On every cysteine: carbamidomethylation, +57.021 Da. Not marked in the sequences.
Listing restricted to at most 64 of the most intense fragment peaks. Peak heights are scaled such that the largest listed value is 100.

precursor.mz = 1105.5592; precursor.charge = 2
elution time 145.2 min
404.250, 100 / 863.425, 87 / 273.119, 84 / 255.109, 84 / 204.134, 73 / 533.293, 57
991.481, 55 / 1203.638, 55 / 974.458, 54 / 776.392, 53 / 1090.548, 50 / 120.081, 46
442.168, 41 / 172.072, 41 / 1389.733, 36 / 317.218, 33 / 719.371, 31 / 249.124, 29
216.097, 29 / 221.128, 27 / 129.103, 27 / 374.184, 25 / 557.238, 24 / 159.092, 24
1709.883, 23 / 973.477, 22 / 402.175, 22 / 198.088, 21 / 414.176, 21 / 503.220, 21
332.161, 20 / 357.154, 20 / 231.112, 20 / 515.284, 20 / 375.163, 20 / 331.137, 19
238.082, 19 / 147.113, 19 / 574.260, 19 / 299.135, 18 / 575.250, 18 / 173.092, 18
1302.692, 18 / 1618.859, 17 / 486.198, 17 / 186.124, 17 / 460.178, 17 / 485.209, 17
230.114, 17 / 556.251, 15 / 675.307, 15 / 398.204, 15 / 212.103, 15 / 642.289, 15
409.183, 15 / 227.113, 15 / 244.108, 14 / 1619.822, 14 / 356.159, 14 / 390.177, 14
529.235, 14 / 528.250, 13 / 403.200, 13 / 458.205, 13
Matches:
#1 GNTFTATQSVLVQSGWESLGK | confident, 99%
Mods: none | Theoretical neutral mass: 2209.1015 Da | Precursor error: +1.1 ppm | Share of listed intensity explained: 74% | Bond coverage: 14 of 20 | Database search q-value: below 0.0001 | Protein match: DNA topoisomerase (traE, B1VJ64) | Protein positions: 428-448 | Organism: Proteus mirabilis | Observed mass: 2209.104 Da | Residues the ladder does not order: G1-N2, F4-Q8, S9-V10
Peaks accounted for:
404.250, 100 <y4> / 863.425, 87 <y8> / 273.119, 84 <b3> / 255.109, 84 <b3-H2O> / 204.134, 73 <y2> / 533.293, 57 <y5>
991.481, 55 <y9> / 1203.638, 55 <y11> / 974.458, 54 <y9-NH3> / 776.392, 53 <y7> / 1090.548, 50 <y10> / 120.081, 46 <imm F>
442.168, 41 <none> / 172.072, 41 <b2> / 1389.733, 36 <y13> / 317.218, 33 <y3> / 719.371, 31 <y6> / 249.124, 29 <internal-TF>
216.097, 29 <internal-NT> / 221.128, 27 <internal-TF-CO> / 129.103, 27 <y1-H2O> / 374.184, 25 <none> / 557.238, 24 <none> / 159.092, 24 <imm W>
1709.883, 23 <none> / 973.477, 22 <y9-H2O> / 402.175, 22 <b4-H2O> / 198.088, 21 <internal-NT-H2O> / 414.176, 21 <none> / 503.220, 21 <b5-H2O>
332.161, 20 <none> / 357.154, 20 <none> / 231.112, 20 <internal-TF-H2O> / 515.284, 20 <y5-H2O> / 375.163, 20 <none> / 331.137, 19 <internal-SGW>
238.082, 19 <none> / 147.113, 19 <y1> / 574.260, 19 <b6-H2O> / 299.135, 18 <none> / 575.250, 18 <b6-NH3> / 173.092, 18 <internal-TA>
1302.692, 18 <none> / 1618.859, 17 <none> / 486.198, 17 <none> / 186.124, 17 <y2-H2O> / 460.178, 17 <none> / 485.209, 17 <none>
230.114, 17 <internal-TQ> / 556.251, 15 <none> / 675.307, 15 <b7-H2O> / 398.204, 15 <none> / 212.103, 15 <internal-TQ-H2O> / 642.289, 15 <none>
409.183, 15 <none> / 227.113, 15 <none> / 244.108, 14 <internal-GW> / 1619.822, 14 <none> / 356.159, 14 <none> / 390.177, 14 <none>
529.235, 14 <none> / 528.250, 13 <none> / 403.200, 13 <none> / 458.205, 13 <none>

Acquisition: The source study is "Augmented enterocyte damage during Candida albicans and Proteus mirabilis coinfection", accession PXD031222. The study's record names Candida albicans and Proteus mirabilis HI4320. Sample conditions: strain: HI4320; medium: KBM cell culture medium; treatment: none (unconditioned medium); time: 5 h. Proteins were proteolysed with trypsin. Tandem mass spectra were obtained on Q Exactive HF.